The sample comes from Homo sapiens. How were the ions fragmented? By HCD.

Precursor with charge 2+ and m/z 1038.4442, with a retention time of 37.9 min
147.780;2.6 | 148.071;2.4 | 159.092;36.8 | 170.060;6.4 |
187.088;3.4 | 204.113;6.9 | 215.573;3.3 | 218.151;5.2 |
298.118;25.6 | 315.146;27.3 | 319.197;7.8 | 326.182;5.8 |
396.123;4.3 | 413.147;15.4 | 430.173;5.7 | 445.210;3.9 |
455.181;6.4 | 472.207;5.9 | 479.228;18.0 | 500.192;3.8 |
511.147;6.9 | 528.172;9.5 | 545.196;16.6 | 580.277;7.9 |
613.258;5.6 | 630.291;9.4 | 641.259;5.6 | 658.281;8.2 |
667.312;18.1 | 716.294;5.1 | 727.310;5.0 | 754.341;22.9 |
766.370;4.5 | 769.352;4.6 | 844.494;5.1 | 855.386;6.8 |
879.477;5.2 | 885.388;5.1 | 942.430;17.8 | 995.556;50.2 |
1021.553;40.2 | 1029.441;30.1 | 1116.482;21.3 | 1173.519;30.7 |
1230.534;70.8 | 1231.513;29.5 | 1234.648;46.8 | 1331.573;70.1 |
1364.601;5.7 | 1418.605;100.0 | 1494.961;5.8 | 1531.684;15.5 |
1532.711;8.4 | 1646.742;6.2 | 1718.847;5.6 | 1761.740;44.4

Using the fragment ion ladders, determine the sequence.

The precursor's neutral mass is 2074.874 Da, given m/z 1038.4442 and charge 2+.

y series, read from the C-terminus, starting from water plus a proton (19.018):
y2 218.151: +199.133 = possibly A + K
y3 319.197: +101.046 = T
y4 479.228: +160.031 = C(+57.02)
y5 580.277: +101.049 = T
y6 667.312: +87.035 = S
y7 754.341: +87.029 = S
y8 855.386: +101.045 = T
y9 942.430: +87.044 = S
y11 1116.482: +174.052 = a mass that would fit S + S
y12 1173.519: +57.037 = G
y13 1230.534: +57.015 = G
y14 1331.573: +101.039 = T
y15 1418.605: +87.032 = S
y16 1531.684: +113.079 = L/I
y18 1761.740: +230.056 = a mass that would fit D + D
Subtracting the last y ion from MH+: 314.14 = possibly Q + W

b series, read from the N-terminus, beginning at a proton (1.007):
b2 315.146: +314.139 = possibly Q + W
b3 430.173: +115.027 = D
b4 545.196: +115.023 = D
b5 658.281: +113.085 = L/I

Together the steps give [314.139]DDLSTGG[174.052]STSSTC[Carbamidomethyl]T[199.133], with each open stretch written as its mass. Read L as L or I.

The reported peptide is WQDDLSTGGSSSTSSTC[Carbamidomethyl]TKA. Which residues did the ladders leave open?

- WQ: calculated 314.138, observed 314.139
- SS: calculated 174.064, observed 174.052
- KA: calculated 199.132, observed 199.133
The whole peptide comes to 2074.875 Da, against 2074.874 measured.

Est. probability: 99%
Fragment matches: 159.092 W immonium | 218.151 y(2) | 298.118 b(2)-17 | 315.146 b(2) | 319.197 y(3) | 413.147 b(3)-17 | 430.173 b(3) | 472.207 int QDDL | 479.228 y(4) | 528.172 b(4)-17 | 545.196 b(4) | 580.277 y(5) | 630.291 a(5) | 641.259 b(5)-17 | 658.281 b(5) | 667.312 y(6) | 727.310 b(6)-18 | 754.341 y(7) | 855.386 y(8) | 885.388 b(8)-18 | 942.430 y(9) | 1029.441 y(10) | 1116.482 y(11) | 1173.519 y(12) | 1230.534 y(13) | 1331.573 y(14) | 1418.605 y(15) | 1531.684 y(16) | 1646.742 y(17) | 1761.740 y(18)